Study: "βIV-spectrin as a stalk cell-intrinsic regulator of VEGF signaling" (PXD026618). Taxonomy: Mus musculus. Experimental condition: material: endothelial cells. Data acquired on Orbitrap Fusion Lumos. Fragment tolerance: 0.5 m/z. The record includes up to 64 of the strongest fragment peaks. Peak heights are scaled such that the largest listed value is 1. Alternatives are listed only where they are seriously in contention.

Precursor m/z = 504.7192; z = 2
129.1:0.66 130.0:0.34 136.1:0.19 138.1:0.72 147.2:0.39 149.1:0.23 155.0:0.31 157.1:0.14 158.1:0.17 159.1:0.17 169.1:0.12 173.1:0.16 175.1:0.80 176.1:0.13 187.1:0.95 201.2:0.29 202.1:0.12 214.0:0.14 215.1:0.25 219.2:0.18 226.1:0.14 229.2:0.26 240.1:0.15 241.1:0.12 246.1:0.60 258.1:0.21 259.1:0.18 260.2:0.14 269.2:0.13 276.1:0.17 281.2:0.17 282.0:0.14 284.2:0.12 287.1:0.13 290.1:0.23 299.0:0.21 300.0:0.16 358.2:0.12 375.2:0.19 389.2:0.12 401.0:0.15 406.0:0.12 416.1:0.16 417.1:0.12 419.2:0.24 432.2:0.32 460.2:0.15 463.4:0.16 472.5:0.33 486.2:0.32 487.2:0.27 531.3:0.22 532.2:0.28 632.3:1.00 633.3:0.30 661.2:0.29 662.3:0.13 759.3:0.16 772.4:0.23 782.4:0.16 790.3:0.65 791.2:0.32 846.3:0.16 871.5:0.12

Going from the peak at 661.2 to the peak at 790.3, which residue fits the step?
A residue mass of 129.0, that of glutamate (E), matches the observed gap of 129.1.

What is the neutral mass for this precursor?
1007.424 Da, which is the difference m/z − 1.00728 multiplied by 2.

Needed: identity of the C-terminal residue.
R (arginine).

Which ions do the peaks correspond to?
- 175.1: y1
- 290.1: y2
- 419.2: y3
- 532.2: y4
- 661.2: y5
- 790.3: y6
- 219.2: b2
- 157.1: y1-H2O
- 158.1: y1-NH3
- 662.3: y5 isotope
- 791.2: y6 isotope

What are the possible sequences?
AM[+15.9949]EELEDR
Match probability: 99%